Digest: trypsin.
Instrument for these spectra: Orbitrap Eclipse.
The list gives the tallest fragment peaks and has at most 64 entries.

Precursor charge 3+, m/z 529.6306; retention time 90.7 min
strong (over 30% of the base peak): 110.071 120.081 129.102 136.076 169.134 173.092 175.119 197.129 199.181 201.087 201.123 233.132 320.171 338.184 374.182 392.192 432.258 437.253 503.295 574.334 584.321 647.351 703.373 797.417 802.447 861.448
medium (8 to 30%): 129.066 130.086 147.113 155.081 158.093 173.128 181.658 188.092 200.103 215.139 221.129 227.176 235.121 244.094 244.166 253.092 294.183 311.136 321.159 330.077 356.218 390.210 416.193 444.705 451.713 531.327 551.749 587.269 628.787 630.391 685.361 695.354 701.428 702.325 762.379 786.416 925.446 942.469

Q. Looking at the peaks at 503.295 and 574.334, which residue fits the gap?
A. With a residue mass of 71.037, alanine (A) matches the gap of 71.039.

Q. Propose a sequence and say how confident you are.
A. IIELTSQVEALQSR - firm, 99%

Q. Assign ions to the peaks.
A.
175.119 y1
390.210 y3
503.295 y4
574.334 y5
703.373 y6
802.447 y7
227.176 b2
356.218 b3
158.093 y1-NH3
685.361 y6-H2O
199.181 a2

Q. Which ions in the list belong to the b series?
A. b2 and b3.

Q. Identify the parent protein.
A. Probable heat shock protein transcriptional repressor HspR (MerR family) (hspR, O06302), residues 78 to 91.

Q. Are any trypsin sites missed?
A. None present.